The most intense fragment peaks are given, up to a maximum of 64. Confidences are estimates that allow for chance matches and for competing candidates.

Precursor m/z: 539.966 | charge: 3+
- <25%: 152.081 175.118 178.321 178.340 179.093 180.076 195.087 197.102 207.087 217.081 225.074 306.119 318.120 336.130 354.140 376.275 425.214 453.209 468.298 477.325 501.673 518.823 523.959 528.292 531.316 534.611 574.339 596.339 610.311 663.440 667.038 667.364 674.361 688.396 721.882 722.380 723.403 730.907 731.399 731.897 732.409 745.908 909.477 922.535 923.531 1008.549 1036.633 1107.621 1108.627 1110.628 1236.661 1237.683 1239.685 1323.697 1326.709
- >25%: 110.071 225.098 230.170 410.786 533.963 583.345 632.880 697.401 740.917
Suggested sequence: HSEVETDSK(+229.16)K(+229.16) - 0.99
PTMs: a TMT 6/10/11-plex tag on K9 and a TMT 6/10/11-plex tag on K10
Elemental formula: C63[13C]8H118N16[15N]2O24
Explained intensity: 71%
Cleavages seen: 8 of 9
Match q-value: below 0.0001
Measured neutral mass: 1616.876 Da
Peak annotations:
376.275: y1+
410.786: y3++
468.298: y4++
1036.633: y5+
518.823: y5++
583.345: y6++
632.880: y7++
697.401: y8++
740.917: y9++
225.098: b2+
354.140: b3+
453.209: b4+
574.339: y6-H2O++
688.396: y8-H2O++
732.409: y9-NH3++
207.087: b2-H2O+
336.130: b3-H2O+
197.102: a2+
425.214: a4+
533.963: precursor-H2O+++
217.081: int. SE
110.071: Imm-H
230.170: whole tag

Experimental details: The biological source of the sample is Homo sapiens. Sample conditions: material: cultured cells. Enzymatic digestion was performed using trypsin. Note that the data were acquired on Orbitrap Fusion Lumos with HCD fragmentation.